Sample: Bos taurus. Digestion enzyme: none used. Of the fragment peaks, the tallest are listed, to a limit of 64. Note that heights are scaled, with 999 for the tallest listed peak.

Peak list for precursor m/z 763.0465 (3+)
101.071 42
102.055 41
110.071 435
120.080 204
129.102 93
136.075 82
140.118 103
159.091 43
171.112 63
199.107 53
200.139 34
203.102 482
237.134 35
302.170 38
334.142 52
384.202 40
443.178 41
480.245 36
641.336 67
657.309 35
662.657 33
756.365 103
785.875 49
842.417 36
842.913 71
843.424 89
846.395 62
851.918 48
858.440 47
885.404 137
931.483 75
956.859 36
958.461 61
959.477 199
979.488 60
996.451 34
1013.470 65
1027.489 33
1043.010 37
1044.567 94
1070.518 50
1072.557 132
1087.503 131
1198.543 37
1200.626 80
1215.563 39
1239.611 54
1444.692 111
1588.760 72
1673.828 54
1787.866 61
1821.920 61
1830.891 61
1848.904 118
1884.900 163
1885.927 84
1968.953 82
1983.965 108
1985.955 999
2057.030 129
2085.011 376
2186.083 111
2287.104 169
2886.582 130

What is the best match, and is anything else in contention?
TPEDQKFILQEDGSLFHVPS, almost certain, 99%

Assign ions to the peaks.
1985.955	b17+
203.102	y2+
110.071	imm(H)
2085.011	b18+
120.080	imm(F)
959.477	b8+
2287.104	p+
1072.557	b9+
1087.503	y10+
2057.030	a18+
1848.904	b16+
1444.692	b12+
2186.083	y19+
1044.567	a9+
843.424	y8+
1968.953	b17-NH3+
1200.626	b10+
931.483	a8+
1588.760	b14+
842.913	b15-NH3++
171.112	a2+
846.395	b7+
1830.891	b16-H2O+
958.461	y9+
199.107	b2+
785.875	b14-H2O++
101.071	imm(Q)
102.055	imm(E)
443.178	b4+
384.202	FHV internal
1215.563	y11+
302.170	y3+
1198.543	y11-NH3+
1043.010	b18++
480.245	b8++
842.417	b15-H2O++
237.134	HV internal

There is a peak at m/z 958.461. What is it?
The signal at m/z 958.461 is annotated y9+: the last 9 residues (DGSLFHVPS), charge 1+.